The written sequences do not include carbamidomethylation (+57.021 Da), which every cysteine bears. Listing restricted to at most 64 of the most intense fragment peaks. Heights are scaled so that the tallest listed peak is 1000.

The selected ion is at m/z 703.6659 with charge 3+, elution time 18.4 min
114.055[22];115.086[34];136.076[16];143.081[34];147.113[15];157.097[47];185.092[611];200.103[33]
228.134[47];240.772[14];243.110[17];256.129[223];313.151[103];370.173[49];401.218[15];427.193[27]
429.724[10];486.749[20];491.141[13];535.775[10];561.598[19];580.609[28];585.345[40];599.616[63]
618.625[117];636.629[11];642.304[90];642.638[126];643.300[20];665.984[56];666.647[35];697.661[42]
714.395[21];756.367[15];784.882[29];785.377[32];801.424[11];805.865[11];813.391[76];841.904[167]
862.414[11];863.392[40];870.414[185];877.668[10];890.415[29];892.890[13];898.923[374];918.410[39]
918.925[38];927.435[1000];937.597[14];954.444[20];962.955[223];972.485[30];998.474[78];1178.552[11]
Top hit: [Acetyl]-AAAGGGGGGGRYYGGGSEGGRAPK
Probability: 0.99
Modifications: acetylation on the N-terminus; Calculated monoisotopic mass: 2107.9784 Da; Error: -1.2 ppm; Source protein: Heterogeneous nuclear ribonucleoprotein L (HNRNPL, P14866); Organism: Homo sapiens; Neutral mass: 2107.976 Da; Order not shown by the fragments: G10-Y13, G19-P23
Assigned peaks:
  147.113 y_1
  585.345 y_6
  714.395 y_7
  801.424 y_8
  401.218 y_8²⁺
  429.724 y_9²⁺
  972.485 y_11
  486.749 y_11²⁺
  756.367 y_15²⁺
  784.882 y_16²⁺
  813.391 y_17²⁺
  841.904 y_18²⁺
  870.414 y_19²⁺
  898.923 y_20²⁺
  927.435 y_21²⁺
  618.625 y_21³⁺
  962.955 y_22²⁺
  642.304 y_22³⁺
  998.474 y_23²⁺
  665.984 y_23³⁺
  114.055 b_1
  185.092 b_2
  256.129 b_3
  313.151 b_4
  370.173 b_5
  427.193 b_6
  890.415 y_20-NH3²⁺
  918.925 y_21-NH3²⁺
  954.444 y_22-NH3²⁺
  157.097 a_2
  228.134 a_3
  697.661 prec-H2O³⁺
  115.086 internal AA-CO
  143.081 internal AA
  200.103 internal AAG
  243.110 internal AGGG
  136.076 imm(Y)
  642.638 y_22³⁺ 13C
  785.377 y_16²⁺ 13C

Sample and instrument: The sample under study is from Homo sapiens. Fragmented using HCD.